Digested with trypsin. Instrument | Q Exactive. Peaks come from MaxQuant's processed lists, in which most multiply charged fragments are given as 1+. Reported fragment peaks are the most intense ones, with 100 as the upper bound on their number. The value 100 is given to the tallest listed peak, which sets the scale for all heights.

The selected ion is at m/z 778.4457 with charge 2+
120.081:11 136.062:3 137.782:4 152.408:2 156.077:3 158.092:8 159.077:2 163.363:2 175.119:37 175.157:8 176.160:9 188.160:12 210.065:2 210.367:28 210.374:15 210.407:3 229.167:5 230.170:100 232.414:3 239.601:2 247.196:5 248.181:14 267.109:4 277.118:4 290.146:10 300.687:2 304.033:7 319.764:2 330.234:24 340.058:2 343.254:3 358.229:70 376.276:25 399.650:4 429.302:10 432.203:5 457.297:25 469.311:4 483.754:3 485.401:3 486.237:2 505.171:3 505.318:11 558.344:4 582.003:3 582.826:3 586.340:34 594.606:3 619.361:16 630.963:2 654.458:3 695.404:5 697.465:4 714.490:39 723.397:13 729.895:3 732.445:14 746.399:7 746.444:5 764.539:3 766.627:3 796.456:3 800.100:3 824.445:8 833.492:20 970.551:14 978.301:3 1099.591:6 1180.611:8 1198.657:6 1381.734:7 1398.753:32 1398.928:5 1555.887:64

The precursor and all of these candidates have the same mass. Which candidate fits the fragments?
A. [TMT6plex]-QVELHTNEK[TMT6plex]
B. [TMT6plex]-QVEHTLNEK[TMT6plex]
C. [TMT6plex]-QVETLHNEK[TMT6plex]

Candidate B. b and y ions matched: 10 for A, 14 for B and 10 for C.

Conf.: 99%
Fragment ions:
y1+: 376.276
y2+: 505.318
y3+: 619.361
y4+: 732.445
y5+: 833.492
y6+: 970.551
y7+: 1099.591
y8+: 1198.657
b1+: 358.229
b2+: 457.297
b3+: 586.340
b4+: 723.397
b5+: 824.445
b8+: 1180.611
a1+: 330.234
a2+: 429.302
a3+: 558.344
a4+: 695.404
a5+: 796.456
parent+: 1555.887
tag ion: 230.170